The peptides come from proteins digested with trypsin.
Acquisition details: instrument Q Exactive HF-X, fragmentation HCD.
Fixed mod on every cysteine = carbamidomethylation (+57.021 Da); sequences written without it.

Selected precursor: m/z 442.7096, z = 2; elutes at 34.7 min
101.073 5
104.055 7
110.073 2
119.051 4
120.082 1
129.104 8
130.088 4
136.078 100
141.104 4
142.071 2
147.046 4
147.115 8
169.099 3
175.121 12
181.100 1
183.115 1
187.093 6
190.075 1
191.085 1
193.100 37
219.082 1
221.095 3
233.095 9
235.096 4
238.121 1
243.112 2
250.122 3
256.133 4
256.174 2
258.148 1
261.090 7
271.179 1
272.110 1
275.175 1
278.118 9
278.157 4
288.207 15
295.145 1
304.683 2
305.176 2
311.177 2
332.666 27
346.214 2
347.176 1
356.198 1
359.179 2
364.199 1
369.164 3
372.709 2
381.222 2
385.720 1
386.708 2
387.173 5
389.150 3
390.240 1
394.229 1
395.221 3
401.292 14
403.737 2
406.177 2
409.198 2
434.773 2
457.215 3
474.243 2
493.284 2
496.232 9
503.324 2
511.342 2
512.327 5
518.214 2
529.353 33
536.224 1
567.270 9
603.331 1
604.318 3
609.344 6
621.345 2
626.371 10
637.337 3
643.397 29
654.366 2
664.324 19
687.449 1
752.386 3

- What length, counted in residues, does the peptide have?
  The peptide has 8 residues.

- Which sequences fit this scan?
  1. GYPASMMK (very strong, 99%)

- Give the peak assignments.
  {"104.055": "immonium M", "129.104": "y1-H2O+", "130.088": "y1-NH3+", "136.078": "immonium Y", "141.104": "PA-CO internal", "147.115": "y1+", "169.099": "PA internal", "193.100": "a2+", "219.082": "SM internal", "221.095": "b2+", "238.121": "PAS-H2O internal", "256.133": "PAS internal", "278.157": "y2+", "332.666": "y6++", "387.173": "PASM internal", "409.198": "y3+", "496.232": "y4+", "518.214": "PASMM internal", "567.270": "y5+", "664.324": "y6+"}

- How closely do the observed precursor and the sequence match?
  m/z (calc) = 442.7039; error = +12.9 ppm.

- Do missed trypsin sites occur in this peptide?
  Zero.